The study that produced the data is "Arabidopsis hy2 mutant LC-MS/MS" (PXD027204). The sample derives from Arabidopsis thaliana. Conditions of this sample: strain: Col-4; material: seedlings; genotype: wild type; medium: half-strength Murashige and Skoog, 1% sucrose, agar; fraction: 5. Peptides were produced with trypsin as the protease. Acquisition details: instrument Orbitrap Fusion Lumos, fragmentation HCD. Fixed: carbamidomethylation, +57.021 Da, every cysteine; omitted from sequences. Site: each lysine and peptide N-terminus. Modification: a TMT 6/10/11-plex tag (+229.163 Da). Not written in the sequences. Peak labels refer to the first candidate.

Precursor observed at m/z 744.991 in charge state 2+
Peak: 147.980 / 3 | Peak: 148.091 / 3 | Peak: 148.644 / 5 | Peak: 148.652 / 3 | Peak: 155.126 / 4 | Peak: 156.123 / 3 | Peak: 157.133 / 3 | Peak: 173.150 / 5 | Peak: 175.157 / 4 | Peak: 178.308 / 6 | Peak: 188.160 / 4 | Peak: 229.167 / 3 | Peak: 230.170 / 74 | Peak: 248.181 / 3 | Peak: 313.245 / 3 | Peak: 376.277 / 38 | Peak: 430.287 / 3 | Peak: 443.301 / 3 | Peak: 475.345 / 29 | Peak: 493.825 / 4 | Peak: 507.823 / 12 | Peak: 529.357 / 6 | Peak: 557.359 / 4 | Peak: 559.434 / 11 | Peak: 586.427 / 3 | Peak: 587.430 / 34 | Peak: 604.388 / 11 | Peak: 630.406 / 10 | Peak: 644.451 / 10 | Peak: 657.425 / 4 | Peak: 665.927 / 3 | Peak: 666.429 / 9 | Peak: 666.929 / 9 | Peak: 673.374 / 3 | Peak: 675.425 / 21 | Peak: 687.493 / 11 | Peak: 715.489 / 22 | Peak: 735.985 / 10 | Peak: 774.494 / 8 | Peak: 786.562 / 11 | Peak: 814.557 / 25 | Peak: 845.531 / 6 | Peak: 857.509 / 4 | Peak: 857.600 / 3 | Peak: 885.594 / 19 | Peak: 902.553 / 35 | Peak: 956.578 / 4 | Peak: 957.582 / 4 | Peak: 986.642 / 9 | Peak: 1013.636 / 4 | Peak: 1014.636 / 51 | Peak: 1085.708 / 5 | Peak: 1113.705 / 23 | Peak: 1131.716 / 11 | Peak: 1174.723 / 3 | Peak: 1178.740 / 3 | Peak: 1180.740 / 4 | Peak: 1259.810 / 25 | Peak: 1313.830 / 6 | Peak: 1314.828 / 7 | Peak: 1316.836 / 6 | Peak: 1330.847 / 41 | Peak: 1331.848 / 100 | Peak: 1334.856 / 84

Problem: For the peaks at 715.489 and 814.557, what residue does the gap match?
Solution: It works out to 99.068, which fits valine (V) (residue mass 99.068).

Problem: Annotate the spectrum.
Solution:
- y1 +K, 376.277
- y2 +V, 475.345
- y3 +E, 604.388
- y4 +A, 675.425
- y5 +V, 774.494
- y6 +A, 845.531
- y7 +G, 902.553
- b1 +K, 587.430
- b2 +G, 644.451
- b3 +A, 715.489
- b4 +V, 814.557
- b5 +A, 885.594
- b5++, 443.301
- b6 +E, 1014.636
- b6++, 507.823
- b7 +V, 1113.705
- b7++, 557.359
- a1, 559.434
- a3, 687.493
- a4, 786.562
- a5, 857.600
- a6, 986.642
- a7, 1085.708
- precursor-H2O++, 735.985
- tag ion, 230.170

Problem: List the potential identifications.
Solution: KGAVAEVK
Confidence: very strong
Close rivals: none